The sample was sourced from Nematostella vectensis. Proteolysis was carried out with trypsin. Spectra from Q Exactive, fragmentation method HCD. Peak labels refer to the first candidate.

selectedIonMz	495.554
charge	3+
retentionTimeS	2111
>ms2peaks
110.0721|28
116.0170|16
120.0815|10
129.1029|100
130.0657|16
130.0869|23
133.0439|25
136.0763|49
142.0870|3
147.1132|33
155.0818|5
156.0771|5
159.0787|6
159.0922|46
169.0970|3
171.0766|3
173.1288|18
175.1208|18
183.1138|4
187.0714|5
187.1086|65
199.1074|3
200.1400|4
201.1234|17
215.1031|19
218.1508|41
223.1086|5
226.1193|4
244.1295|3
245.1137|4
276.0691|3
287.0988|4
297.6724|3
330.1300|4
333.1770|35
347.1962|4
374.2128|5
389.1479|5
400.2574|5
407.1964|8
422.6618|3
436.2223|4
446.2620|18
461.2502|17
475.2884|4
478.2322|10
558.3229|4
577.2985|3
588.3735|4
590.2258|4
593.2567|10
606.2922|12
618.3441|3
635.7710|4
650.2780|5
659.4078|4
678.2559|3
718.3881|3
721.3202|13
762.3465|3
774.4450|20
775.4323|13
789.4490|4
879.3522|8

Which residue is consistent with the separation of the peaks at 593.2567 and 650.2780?
A residue mass of 57.0215, that of glycine (G), matches the observed gap of 57.0213.

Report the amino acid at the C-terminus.
Residue: lysine (K).

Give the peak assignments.
147.1132 → y1 +K
218.1508 → y2 +A
333.1770 → y3 +D
446.2620 → y4 +I
606.2922 → y5 +C(+57.02)
721.3202 → y6 +D
407.1964 → b3 +KYD
478.2322 → b4 +A
593.2567 → b5 +D
650.2780 → b6 +G
879.3522 → b8 +ND
129.1029 → y1-H2O
130.0869 → y1-NH3
200.1400 → y2-H2O
201.1234 → y2-NH3
287.0988 → internal DGN
389.1479 → internal DC(+57.02)I
133.0439 → Imm-C(cam)
136.0763 → Imm-Y

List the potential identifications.
KYDADGNDC(+57.02)IDAK - very high

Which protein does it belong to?
EF-hand domain-containing protein (NEMVEDRAFT_v1g236565, A7RRJ5), residues 33 to 45.

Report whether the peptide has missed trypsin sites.
The chain stayed uncut after K1, which makes 1.

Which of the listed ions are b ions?
b3, b4, b5, b6 and b8.